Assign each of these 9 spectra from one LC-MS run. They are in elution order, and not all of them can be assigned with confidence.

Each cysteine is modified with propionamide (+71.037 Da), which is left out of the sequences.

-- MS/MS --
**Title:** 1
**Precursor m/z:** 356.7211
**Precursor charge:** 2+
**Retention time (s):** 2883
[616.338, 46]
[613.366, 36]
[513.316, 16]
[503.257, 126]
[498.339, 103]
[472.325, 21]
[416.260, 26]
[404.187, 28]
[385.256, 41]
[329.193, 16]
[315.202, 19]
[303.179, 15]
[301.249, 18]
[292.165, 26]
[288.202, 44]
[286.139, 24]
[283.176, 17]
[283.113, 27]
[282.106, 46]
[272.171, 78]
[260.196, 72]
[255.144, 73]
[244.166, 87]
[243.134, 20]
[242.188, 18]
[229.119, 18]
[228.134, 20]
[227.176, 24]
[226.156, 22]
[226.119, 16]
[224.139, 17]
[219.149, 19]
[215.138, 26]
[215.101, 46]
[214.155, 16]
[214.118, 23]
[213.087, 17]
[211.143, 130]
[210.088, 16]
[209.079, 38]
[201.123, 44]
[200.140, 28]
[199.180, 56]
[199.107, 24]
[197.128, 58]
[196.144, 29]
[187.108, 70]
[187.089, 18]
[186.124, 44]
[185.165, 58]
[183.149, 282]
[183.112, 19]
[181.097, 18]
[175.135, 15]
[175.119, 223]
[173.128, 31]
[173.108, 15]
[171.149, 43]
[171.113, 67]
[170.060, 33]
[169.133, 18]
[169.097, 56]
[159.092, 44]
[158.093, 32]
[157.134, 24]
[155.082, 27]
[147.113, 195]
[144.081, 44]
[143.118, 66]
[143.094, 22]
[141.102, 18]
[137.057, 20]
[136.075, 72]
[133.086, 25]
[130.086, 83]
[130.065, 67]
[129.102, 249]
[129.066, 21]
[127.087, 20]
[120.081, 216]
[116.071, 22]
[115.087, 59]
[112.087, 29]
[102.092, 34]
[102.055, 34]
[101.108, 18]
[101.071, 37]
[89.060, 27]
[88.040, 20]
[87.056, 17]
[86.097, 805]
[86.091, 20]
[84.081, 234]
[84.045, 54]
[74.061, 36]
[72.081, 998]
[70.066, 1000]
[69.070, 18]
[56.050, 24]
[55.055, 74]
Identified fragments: no assignments
Peptide call: unknown

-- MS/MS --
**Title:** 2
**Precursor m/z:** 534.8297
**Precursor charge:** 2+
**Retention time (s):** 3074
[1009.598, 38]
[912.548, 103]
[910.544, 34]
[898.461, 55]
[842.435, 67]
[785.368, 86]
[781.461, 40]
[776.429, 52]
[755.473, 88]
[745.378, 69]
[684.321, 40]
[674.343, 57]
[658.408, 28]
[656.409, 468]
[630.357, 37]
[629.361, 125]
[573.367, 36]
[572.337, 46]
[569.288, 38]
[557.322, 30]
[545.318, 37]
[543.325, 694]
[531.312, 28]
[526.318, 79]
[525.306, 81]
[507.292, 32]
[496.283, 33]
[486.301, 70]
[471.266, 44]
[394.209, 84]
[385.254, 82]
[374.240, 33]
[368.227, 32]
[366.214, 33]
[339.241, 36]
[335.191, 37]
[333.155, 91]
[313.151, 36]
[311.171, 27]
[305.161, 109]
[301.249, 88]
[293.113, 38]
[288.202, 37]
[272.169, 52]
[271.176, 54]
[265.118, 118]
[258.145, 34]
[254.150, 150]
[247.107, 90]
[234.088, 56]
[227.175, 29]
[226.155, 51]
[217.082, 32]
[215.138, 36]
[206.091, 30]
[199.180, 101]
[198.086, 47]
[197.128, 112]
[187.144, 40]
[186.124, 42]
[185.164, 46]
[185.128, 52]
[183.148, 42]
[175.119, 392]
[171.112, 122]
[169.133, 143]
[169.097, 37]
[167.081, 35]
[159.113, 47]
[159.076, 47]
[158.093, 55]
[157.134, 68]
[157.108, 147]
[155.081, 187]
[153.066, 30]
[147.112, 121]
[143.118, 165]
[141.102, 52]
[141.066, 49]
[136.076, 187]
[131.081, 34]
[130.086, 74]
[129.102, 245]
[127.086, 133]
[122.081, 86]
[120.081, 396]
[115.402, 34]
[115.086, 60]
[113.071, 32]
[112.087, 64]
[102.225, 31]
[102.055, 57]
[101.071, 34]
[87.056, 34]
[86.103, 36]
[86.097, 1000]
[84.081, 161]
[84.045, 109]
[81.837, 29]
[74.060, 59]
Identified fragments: y1+ 175.119, y2+ 288.202, y5+ 573.367, y8+ 912.548, b4+ 496.283, b7+ 781.461, y1-H2O+ 157.108, y1-NH3+ 158.093, y2-NH3+ 271.176, precursor-NH3++ 526.318, T immonium 74.060, E-H2O immonium 84.045, L/I immonium 86.097, E immonium 102.055, R-NH3 immonium 112.087
Peptide call: RPLELATLR
Certainty: speculative
Not ruled out: none in contention

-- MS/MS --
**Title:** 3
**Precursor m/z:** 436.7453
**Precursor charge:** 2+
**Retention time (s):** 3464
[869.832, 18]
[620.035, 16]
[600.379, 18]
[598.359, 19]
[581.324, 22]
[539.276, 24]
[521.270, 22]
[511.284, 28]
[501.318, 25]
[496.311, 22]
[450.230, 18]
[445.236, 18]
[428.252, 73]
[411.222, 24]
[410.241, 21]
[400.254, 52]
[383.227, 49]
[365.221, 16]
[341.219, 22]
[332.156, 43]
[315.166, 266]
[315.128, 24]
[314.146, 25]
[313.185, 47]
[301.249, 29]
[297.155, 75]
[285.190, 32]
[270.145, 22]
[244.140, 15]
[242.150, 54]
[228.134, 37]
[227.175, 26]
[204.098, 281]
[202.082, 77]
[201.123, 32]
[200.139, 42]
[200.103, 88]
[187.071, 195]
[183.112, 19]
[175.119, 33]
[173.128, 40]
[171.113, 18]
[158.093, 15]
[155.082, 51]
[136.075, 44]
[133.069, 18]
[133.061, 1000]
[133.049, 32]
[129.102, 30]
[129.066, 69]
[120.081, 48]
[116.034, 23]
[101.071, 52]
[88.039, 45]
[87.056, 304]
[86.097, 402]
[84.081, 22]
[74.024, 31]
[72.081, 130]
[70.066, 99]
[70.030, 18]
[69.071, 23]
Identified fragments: y1+ 133.061, y2+ 204.098, y4+ 332.156, y5+ 445.236, b2+ 201.123, b3+ 315.166, b4+ 428.252, b6+ 598.359, y1-NH3+ 116.034, y2-NH3+ 187.071, y4-H2O+ 314.146, y4-NH3+ 315.128, b2-H2O+ 183.112, b3-H2O+ 297.155, b4-H2O+ 410.241, b4-NH3+ 411.222, b6-NH3+ 581.324, a2+ 173.128, a4+ 400.254, int GA-CO 101.071, int GA 129.066, int LG 171.113, int GAA 200.103, int NL-CO 200.139, int SN 202.082, int LL 227.175, int NL 228.134, int LGA 242.150, int LGAA 313.185, int NLL 341.219, L/I immonium 86.097, N immonium 87.056
Peptide call: ISNLLGAAN
Certainty: good
Not ruled out: none in contention

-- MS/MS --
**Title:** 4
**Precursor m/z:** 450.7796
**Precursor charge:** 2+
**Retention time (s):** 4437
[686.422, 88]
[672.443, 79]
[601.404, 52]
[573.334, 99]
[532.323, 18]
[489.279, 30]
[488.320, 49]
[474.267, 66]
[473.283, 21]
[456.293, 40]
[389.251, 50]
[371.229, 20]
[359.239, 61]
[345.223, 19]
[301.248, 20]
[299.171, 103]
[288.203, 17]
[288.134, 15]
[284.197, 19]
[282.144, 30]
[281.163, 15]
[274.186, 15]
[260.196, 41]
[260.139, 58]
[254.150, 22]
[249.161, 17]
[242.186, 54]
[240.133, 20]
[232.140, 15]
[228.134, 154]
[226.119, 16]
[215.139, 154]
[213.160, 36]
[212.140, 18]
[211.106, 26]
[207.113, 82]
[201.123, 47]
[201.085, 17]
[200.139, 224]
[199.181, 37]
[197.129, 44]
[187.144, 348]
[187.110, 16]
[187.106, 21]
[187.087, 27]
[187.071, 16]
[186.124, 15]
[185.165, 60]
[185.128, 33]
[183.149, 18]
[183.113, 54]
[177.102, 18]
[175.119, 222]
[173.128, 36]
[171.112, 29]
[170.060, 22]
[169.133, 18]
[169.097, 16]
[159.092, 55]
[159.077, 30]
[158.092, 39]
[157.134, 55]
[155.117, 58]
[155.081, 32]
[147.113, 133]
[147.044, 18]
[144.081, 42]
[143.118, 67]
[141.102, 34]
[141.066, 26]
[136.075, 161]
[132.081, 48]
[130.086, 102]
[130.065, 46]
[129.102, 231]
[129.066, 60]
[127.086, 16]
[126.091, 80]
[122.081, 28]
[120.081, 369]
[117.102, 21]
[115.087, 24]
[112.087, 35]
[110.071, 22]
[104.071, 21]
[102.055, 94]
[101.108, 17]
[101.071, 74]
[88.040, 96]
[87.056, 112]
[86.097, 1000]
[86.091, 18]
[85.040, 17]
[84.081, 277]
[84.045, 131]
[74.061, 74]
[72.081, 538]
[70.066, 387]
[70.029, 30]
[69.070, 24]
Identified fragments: y1+ 175.119, y3+ 359.239, y4+ 474.267, y5+ 573.334, y6+ 686.422, b2+ 215.139, y1-NH3+ 158.092, b2-H2O+ 197.129, a1+ 74.061, a2+ 187.144, V immonium 72.081, L/I immonium 86.097, D immonium 88.040, R-NH3 immonium 112.087
Peptide call: TLIVDLAR
Certainty: fair
Not ruled out: none in contention

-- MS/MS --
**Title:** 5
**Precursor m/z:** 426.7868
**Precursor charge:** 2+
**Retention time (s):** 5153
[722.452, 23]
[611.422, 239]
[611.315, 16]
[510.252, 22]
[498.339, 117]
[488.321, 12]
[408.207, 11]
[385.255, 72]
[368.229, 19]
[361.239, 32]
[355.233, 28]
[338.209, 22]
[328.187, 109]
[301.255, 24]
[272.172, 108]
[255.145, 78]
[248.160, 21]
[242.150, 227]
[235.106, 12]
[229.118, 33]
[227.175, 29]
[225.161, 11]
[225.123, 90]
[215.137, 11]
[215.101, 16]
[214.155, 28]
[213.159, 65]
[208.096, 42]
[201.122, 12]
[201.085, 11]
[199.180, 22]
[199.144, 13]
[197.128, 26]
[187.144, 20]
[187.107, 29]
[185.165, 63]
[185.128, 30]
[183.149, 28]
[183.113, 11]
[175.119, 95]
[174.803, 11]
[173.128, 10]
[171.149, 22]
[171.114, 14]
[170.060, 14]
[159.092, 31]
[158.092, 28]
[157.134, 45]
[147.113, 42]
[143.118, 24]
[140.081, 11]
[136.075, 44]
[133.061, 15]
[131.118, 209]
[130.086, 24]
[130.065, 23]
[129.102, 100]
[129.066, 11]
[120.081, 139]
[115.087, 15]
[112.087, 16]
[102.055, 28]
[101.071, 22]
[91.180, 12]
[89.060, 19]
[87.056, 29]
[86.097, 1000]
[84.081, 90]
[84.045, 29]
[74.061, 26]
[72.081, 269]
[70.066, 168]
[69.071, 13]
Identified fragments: y1+ 175.119, y2+ 272.172, y3+ 385.255, y4+ 498.339, y5+ 611.422, b2+ 242.150, b3+ 355.233, y1-NH3+ 158.092, y2-NH3+ 255.145, y3-NH3+ 368.229, y6-NH3+ 722.452, b2-NH3+ 225.123, b3-NH3+ 338.209, a2+ 214.155, int LL-CO 199.180, int LL 227.175, P immonium 70.066, Q-NH3 immonium 84.045, L/I immonium 86.097, Q immonium 101.071, R-NH3 immonium 112.087
Peptide call: LQLLLPR
Certainty: fair
Not ruled out: none in contention

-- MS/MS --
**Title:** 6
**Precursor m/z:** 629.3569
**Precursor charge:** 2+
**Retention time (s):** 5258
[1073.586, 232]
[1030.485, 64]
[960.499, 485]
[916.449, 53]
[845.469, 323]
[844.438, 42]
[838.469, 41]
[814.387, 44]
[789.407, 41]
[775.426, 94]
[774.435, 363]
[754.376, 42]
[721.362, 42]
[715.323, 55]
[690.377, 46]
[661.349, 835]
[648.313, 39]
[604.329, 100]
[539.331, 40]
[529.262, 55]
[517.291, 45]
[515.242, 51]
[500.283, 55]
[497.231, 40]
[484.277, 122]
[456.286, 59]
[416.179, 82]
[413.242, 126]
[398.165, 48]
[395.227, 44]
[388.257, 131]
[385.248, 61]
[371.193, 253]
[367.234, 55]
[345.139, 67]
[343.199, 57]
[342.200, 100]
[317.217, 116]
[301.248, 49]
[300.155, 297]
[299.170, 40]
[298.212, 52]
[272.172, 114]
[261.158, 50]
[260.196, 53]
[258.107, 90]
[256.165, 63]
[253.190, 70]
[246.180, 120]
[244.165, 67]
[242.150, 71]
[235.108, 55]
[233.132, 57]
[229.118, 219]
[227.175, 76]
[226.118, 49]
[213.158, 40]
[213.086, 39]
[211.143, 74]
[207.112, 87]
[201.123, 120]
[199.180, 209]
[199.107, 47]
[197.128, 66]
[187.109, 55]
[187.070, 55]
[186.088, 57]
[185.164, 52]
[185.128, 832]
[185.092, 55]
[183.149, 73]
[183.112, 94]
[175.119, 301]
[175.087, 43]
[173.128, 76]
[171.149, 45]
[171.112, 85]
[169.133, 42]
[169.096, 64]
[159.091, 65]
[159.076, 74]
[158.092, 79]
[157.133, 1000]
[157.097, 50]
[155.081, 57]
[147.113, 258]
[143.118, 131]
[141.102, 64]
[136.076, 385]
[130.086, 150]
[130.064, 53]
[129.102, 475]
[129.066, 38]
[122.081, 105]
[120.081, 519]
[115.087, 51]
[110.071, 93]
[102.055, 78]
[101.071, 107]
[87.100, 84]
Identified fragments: no assignments
Peptide call: not identified

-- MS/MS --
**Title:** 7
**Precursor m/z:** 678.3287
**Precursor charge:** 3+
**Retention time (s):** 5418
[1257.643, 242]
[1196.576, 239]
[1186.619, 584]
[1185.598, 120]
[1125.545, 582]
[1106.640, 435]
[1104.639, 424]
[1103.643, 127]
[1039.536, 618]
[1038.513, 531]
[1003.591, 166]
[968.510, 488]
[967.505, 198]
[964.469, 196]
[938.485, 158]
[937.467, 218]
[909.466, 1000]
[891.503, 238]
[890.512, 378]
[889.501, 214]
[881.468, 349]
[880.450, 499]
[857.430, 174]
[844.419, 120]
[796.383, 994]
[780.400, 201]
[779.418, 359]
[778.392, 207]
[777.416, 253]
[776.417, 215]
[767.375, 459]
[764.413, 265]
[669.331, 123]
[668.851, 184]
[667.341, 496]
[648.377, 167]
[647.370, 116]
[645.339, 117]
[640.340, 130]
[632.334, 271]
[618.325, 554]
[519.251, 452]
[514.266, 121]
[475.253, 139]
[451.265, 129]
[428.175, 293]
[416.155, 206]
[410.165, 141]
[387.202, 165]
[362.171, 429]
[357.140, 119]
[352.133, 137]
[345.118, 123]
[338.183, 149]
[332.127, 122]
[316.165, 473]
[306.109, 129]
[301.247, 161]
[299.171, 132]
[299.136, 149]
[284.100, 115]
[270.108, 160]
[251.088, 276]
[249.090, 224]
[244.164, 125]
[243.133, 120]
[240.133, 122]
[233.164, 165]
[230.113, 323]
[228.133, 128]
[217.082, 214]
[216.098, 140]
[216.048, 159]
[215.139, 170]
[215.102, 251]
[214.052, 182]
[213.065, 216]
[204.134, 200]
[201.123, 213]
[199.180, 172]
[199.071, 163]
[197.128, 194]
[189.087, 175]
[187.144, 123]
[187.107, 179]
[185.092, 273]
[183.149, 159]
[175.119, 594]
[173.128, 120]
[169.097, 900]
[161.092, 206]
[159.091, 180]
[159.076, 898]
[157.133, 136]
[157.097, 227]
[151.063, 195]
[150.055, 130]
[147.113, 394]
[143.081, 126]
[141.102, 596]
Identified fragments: no assignments
Peptide call: none found

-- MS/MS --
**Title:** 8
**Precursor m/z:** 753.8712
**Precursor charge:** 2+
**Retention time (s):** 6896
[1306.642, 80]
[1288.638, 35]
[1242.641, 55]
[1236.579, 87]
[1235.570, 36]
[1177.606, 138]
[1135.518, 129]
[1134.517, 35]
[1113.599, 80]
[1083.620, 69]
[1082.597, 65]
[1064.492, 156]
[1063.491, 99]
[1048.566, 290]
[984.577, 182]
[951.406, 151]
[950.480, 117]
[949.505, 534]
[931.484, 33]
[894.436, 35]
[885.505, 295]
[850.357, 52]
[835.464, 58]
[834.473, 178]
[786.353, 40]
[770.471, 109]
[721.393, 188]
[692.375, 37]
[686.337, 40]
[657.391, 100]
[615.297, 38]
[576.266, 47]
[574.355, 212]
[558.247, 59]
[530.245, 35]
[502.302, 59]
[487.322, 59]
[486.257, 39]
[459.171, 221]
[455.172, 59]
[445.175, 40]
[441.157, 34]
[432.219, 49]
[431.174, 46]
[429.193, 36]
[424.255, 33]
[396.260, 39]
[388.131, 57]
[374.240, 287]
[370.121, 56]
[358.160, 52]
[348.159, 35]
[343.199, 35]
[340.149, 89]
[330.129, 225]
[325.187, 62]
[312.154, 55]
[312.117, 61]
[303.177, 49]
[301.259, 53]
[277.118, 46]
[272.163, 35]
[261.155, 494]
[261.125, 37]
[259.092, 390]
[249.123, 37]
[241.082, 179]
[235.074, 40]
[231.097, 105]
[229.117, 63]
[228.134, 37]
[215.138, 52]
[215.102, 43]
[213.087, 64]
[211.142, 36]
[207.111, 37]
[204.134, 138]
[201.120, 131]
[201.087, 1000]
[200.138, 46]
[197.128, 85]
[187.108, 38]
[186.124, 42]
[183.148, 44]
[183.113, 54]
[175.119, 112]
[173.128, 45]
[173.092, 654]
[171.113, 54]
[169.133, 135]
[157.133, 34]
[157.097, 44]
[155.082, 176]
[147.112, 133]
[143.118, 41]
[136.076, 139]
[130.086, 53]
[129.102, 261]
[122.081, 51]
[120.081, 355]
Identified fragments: no assignments
Peptide call: none found

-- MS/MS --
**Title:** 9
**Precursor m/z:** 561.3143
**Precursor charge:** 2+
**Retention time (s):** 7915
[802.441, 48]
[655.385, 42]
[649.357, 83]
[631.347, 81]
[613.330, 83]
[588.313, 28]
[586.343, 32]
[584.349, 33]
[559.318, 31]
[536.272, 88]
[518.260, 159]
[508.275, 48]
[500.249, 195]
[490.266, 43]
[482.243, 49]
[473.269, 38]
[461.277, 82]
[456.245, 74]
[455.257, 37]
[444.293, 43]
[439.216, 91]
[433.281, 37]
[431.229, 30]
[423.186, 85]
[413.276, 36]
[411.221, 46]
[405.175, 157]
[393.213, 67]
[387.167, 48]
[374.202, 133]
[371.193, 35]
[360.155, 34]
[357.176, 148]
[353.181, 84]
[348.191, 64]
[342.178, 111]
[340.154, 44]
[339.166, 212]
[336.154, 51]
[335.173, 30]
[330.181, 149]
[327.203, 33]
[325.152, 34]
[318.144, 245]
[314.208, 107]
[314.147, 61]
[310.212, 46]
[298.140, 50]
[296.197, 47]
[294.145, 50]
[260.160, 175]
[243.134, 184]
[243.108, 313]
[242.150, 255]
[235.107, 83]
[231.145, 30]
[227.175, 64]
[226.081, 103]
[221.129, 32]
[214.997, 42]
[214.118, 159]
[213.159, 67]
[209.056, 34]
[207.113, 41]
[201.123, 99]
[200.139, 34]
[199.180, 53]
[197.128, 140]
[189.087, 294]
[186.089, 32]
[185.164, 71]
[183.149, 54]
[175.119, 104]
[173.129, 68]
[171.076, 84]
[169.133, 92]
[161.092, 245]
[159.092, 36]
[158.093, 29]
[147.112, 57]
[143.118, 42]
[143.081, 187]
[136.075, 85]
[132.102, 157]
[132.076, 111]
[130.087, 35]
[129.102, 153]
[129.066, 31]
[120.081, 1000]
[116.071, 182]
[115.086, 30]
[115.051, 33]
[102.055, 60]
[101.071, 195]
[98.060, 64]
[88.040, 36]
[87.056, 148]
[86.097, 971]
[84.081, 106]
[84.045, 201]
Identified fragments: y1+ 132.102, y2+ 260.160, y3+ 374.202, y4+ 473.269, b2+ 189.087, b3+ 336.154, b4+ 423.186, b5+ 536.272, b6+ 649.357, y2-H2O+ 242.150, y2-NH3+ 243.134, y3-NH3+ 357.176, y4-H2O+ 455.257, y4-NH3+ 456.245, b2-H2O+ 171.076, b3-H2O+ 318.144, b4-H2O+ 405.175, b5-H2O+ 518.260, b6-H2O+ 631.347, a2+ 161.092, a5+ 508.275, int SL-CO 173.129, int IV-CO 185.164, int LI-CO 199.180, int SL 201.123, int FS-CO 207.113, int IV 213.159, int VN 214.118, int LI 227.175, int FS 235.107, int NQ 243.108, int SLI-H2O 296.197, int SLI 314.208, int IVN 327.203, int FSL-H2O 330.181, int VNQ 342.178, int FSL 348.191, int SLIV 413.276, int FSLI 461.277, Q-NH3 immonium 84.045, L/I immonium 86.097, N immonium 87.056, Q immonium 101.071, F immonium 120.081
Peptide call: STFSLIVNQL
Certainty: firm
Not ruled out: none in contention

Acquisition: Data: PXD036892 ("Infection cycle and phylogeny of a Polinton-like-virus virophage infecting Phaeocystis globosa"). Viral lysates: SDS lysis, SDS-PAGE and in-gel trypsin digestion, 60 min gradient. Cells: SDS lysis, bead beating and sonication, S-Trap in-solution trypsin digestion, 120 min gradient. Nano-LC-MS/MS on Q Exactive Plus or HF, positive mode, data-dependent HCD. Sample details: method: Q Exactive HF. Peptides were produced with trypsin as the protease. Fragment ions were generated by HCD.